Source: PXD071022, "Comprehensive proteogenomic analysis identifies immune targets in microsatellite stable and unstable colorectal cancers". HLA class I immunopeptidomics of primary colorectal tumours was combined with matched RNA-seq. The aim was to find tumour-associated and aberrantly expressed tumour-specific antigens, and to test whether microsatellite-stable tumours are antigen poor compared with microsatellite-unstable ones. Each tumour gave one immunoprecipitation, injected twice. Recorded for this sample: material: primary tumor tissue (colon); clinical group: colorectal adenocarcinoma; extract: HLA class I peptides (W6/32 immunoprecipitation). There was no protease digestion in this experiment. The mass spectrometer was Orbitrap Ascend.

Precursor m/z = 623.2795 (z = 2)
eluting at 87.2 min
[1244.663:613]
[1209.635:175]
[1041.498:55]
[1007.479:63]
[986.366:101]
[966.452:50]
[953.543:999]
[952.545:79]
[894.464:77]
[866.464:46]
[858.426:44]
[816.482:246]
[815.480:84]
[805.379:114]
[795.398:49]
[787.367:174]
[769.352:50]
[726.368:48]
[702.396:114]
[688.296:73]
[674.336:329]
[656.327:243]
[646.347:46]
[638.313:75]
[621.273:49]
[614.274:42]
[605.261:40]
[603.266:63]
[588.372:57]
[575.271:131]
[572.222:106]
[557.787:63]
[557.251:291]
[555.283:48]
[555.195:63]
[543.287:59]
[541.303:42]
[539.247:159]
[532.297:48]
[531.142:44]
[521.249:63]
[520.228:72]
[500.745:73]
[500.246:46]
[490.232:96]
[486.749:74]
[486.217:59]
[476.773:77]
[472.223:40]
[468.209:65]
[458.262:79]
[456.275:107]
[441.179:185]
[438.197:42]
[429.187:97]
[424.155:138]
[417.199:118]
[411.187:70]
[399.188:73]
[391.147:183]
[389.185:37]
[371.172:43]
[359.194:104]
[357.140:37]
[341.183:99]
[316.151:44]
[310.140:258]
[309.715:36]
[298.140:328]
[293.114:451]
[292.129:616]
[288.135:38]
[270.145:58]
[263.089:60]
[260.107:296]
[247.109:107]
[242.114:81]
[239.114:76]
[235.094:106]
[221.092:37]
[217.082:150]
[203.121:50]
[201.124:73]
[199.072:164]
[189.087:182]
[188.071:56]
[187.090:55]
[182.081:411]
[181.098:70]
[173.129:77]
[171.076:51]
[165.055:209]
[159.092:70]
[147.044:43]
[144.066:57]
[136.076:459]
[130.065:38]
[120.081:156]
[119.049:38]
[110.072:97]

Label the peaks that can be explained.
136.076: imm. Y | 182.081: y1 | 189.087: a2 | 199.072: b2-H2O | 217.082: b2 | 292.129: y2-H2O | 293.114: y2-NH3 | 298.140: b3-H2O | 310.140: y2 | 316.151: b3 | 359.194: internal VTSA | 389.185: internal SAVM | 391.147: internal MMQ | 399.188: b4-H2O | 417.199: b4 | 424.155: y3-NH3 | 441.179: y3 | 486.217: b5-H2O | 555.195: y4-NH3 | 572.222: y4 | 575.271: b6 | 614.274: precursor-H2O^2 | 656.327: b7-H2O | 674.336: b7 | 787.367: b8-H2O | 805.379: b8

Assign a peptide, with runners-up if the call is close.
* DTVTSAVMMQY: almost certain, 99%

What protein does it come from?
E3 ubiquitin-protein ligase MYLIP (MYLIP, Q8WY64), residues 278 to 288.